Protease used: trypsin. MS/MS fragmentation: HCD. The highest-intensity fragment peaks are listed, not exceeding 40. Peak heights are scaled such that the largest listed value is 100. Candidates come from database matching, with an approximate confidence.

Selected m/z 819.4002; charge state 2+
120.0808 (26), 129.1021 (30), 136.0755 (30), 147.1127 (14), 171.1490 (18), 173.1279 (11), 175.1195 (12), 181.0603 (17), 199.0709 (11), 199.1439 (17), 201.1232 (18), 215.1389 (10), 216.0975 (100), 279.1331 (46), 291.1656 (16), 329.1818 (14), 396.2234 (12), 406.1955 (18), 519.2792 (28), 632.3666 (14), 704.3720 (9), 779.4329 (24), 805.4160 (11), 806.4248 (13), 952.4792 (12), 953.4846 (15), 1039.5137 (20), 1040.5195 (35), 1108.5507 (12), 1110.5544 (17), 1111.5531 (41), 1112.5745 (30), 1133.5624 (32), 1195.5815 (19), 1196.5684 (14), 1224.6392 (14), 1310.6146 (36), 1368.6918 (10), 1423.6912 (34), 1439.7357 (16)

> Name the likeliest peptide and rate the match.
SQLDSNDVFILDSGK
Conf.: 90%

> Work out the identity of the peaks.
147.1127,y1
291.1656,y3
406.1955,y4
519.2792,y5
632.3666,y6
779.4329,y7
216.0975,b2
329.1818,b3
129.1021,y1-H2O
199.0709,b2-NH3
120.0808,F immonium

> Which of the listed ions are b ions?
b2 and b3.